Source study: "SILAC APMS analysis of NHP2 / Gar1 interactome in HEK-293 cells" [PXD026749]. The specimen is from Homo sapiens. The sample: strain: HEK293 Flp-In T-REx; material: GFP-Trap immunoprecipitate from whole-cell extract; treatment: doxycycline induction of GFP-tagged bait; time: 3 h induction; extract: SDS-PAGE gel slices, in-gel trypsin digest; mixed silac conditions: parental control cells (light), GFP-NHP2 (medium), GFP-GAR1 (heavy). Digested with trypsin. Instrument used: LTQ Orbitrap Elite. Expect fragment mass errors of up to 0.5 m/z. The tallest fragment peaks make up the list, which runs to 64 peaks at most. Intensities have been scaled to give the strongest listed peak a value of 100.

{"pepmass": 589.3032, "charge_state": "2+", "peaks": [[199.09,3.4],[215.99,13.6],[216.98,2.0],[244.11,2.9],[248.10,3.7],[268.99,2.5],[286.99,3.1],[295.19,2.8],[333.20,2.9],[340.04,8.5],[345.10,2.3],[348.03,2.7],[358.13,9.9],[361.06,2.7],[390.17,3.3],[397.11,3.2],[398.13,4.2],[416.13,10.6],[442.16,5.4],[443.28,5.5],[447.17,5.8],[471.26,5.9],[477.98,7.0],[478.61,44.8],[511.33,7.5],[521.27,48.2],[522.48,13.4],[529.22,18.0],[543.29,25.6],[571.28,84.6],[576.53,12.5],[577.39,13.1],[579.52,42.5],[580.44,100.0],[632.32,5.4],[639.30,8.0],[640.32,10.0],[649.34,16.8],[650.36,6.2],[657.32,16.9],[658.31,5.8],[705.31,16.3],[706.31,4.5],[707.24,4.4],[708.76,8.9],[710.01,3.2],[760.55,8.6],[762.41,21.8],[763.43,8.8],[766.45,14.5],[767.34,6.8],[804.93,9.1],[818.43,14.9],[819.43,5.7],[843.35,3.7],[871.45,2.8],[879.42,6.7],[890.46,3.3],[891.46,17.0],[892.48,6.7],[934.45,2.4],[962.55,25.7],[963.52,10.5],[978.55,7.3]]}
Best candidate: NTAELQPESGK[Label:2H(4)]
Est. probability: 99%
Alternatives: nothing close
Molecular formula: C48H76[2H]4N14O20; Calculated mass: 1176.5924 Da; Mass error: -0.5 ppm; Bond coverage: 6 of 10; Stretches of unproven order: N1-T2, P7-E8, S9-K11
Explained peaks:
199.09  b2-NH3
215.99  b2
286.99  b3
295.19  y3
398.13  b4-H2O
416.13  b4
511.33  b5-H2O
521.27  y5
529.22  b5
580.44  parent-H2O++
632.32  y6-NH3
639.30  b6-H2O
640.32  b6-NH3
649.34  y6
650.36  y6 isotope
657.32  b6
658.31  b6 isotope
762.41  y7
763.43  y7 isotope
891.46  y8
892.48  y8 isotope
962.55  y9
963.52  y9 isotope